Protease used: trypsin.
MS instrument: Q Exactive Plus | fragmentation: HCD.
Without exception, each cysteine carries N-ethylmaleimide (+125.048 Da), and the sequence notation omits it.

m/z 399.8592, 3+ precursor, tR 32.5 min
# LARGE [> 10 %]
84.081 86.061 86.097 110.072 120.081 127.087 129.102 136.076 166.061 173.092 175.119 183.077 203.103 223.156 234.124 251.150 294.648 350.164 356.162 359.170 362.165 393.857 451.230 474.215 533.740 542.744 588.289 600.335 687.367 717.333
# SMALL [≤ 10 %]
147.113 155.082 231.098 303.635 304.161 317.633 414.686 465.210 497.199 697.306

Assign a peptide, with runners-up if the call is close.
LHTEEHFER [confident]

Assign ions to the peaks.
86.097 immonium L/I, 110.072 immonium H, 120.081 immonium F, 175.119 y1, 203.103 int(TE-CO), 223.156 a2, 231.098 int(TE), 251.150 b2, 294.648 y4²⁺, 304.161 y2, 350.164 y5-H2O²⁺, 359.170 y5²⁺, 362.165 y8³⁺, 393.857 precursor-H2O³⁺, 414.686 y6-H2O²⁺, 451.230 y3, 465.210 y7-H2O²⁺, 474.215 y7²⁺, 497.199 int(HTEE), 533.740 y8-H2O²⁺, 542.744 y8²⁺, 588.289 y4, 717.333 y5